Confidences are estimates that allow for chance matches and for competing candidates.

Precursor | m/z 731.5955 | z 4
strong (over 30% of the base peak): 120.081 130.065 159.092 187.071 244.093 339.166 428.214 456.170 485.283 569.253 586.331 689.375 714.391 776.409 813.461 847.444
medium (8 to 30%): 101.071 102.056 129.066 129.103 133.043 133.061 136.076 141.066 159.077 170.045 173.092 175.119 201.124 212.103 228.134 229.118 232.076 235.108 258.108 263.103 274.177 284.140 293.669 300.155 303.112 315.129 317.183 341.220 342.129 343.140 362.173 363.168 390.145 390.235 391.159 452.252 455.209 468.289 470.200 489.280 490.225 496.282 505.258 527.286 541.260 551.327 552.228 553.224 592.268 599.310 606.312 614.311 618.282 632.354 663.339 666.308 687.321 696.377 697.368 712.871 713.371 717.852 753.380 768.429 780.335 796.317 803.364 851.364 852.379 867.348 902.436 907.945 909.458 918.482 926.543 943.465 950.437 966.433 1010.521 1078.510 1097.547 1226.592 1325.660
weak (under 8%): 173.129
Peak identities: 390.235: y3 +KDK, 505.258: y4 +D, 606.312: y5 +T, 753.380: y6 +F, 909.458: y8 +GV, 1010.521: y9 +T, 1097.547: y10 +S, 1226.592: y11 +E, 1325.660: y12 +V, 663.339: y12²⁺, 712.871: y13²⁺ +V, 907.945: y17²⁺, 943.465: y18²⁺ +A, 212.103: b2 +NP, 456.170: b4 +ED, 569.253: b5 +I, 666.308: b6 +P, 852.379: b7 +W, 129.103: y1-H2O, 552.228: b5-NH3, 541.260: a5, 244.093: int(GAD), 258.108: int(GEA), 315.129: int(GEAG), 342.129: int(PED), 362.173: int(DFV), 391.159: int(GADF), 102.056: E immonium, 120.081: F immonium, 159.092: W immonium, 713.371: y13²⁺ iso1
Peptide call: NPEDIPWGEAGADFVVESTGVFTDKDK
Estimated probability: 99%
Modified residues: none
Elemental formula: C130H191N31O46
Mass error: -1.0 ppm
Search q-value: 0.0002
Observed mass: 2922.353 Da

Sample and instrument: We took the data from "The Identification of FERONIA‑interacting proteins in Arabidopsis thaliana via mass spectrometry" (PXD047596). This sample is of Arabidopsis thaliana origin. Peptides were generated by digestion with trypsin. Fragmentation was carried out by HCD, with Q Exactive HF-X as the instrument.